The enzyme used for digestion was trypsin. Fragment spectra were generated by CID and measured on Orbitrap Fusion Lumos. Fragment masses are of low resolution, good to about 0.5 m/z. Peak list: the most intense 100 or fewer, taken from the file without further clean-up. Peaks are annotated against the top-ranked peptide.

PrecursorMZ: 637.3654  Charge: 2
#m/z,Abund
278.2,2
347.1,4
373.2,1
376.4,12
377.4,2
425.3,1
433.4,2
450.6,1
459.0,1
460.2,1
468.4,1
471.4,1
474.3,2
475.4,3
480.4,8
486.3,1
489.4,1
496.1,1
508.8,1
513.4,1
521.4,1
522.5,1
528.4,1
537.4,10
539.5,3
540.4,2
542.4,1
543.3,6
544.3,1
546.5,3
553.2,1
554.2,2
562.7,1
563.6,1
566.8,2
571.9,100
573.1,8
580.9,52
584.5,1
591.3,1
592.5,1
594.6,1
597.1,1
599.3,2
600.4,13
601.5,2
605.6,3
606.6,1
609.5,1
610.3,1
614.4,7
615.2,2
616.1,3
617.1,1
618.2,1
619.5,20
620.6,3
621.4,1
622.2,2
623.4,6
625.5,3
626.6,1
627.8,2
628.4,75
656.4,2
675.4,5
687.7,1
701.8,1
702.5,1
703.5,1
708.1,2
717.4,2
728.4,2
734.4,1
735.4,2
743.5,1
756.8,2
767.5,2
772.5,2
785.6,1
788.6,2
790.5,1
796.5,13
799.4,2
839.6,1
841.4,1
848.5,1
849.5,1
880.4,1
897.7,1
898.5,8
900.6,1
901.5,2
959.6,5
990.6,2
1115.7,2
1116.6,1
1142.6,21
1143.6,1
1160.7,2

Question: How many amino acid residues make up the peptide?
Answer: 7 residues.

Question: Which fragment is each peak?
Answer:
* 628.4 = precursor-H2O 2+
* 376.4 = y1
* 480.4 = b2
* 898.5 = b6
* 675.4 = y4-H2O
* 546.5 = y3
* 377.4 = y1 isotope

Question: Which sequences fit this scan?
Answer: (tmt)-SYTM(ox)IGK(tmt)
How sure: strong, 90%